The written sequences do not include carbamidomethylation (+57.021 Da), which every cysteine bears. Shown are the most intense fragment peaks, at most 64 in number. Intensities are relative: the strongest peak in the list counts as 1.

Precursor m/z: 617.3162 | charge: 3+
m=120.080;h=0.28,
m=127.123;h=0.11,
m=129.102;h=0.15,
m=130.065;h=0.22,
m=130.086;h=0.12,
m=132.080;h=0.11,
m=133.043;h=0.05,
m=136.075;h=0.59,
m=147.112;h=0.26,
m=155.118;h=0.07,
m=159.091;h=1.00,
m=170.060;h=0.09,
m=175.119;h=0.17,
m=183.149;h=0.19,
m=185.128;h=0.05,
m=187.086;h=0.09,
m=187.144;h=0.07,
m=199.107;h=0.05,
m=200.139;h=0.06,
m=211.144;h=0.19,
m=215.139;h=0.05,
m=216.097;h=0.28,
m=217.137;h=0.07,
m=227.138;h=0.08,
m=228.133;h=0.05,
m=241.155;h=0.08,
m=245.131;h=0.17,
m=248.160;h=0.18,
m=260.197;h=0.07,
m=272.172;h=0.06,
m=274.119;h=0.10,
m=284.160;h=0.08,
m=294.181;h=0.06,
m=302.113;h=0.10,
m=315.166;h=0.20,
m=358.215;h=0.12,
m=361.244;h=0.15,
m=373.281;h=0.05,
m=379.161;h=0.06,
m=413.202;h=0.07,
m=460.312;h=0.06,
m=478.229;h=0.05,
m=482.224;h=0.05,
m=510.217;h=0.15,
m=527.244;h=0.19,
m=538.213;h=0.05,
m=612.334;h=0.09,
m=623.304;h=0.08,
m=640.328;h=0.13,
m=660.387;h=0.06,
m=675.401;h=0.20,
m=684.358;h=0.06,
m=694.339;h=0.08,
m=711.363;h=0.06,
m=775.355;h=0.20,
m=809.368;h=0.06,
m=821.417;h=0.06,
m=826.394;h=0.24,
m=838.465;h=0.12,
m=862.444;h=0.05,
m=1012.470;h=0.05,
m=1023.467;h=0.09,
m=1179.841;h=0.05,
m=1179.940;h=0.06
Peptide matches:
1) [Delta:H(2)C(2)]-KEENLADWYSQVITK (prob. 90%)
Calculated mass: 1848.9258 Da
Explained intensity: 65%
Backbone bonds with an ion: 13 of 14
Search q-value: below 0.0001
From protein: Bifunctional glutamate/proline--tRNA ligase (EPRS1, P07814)
Location: 1020-1034
Observed mass: 1848.927 Da
Order not shown by the fragments: S10-Q11
Assigned peaks:
* 127.123 = a(1)
* 129.102 = y(1)-H2O
* 130.086 = y(1)-NH3
* 136.075 = Imm-Y
* 147.112 = y(1)
* 155.118 = b(1)
* 159.091 = Imm-W
* 185.128 = LA internal
* 187.144 = IT-CO internal
* 200.139 = NL-CO internal
* 215.139 = IT internal
* 216.097 = SQ internal
* 228.133 = NL internal
* 248.160 = y(2)
* 274.119 = DW-CO internal
* 284.160 = b(2)
* 302.113 = DW internal
* 315.166 = SQV internal
* 361.244 = y(3)
* 379.161 = YSQ internal
* 413.202 = b(3)
* 460.312 = y(4)
* 478.229 = YSQV internal
* 510.217 = b(4)-NH3
* 527.244 = b(4)
* 612.334 = a(5)
* 623.304 = b(5)-NH3
* 640.328 = b(5)
* 675.401 = y(6)
* 694.339 = b(6)-NH3
* 711.363 = b(6)
* 809.368 = b(7)-NH3
* 826.394 = b(7)
* 838.465 = y(7)
* 1012.470 = b(8)

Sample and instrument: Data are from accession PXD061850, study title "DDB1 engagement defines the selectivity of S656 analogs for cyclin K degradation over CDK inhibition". Sample species: Homo sapiens. The study characterises S656, a molecular glue degrader that drives CRL4-dependent degradation of cyclin K, found in a phenotypic screen of primary acute myeloid leukemia specimens. Whole-proteome mass spectrometry compared OCI-AML5 cells treated for 5 hours with 8 µM S656 or DMSO vehicle in biological triplicate. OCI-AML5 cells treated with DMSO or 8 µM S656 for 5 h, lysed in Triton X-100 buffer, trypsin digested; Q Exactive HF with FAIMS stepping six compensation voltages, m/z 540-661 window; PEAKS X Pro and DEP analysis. The sample: strain: OCI-AML5; material: cells. The proteins underwent trypsin digestion. Note that the data were acquired on Q Exactive HF with HCD fragmentation.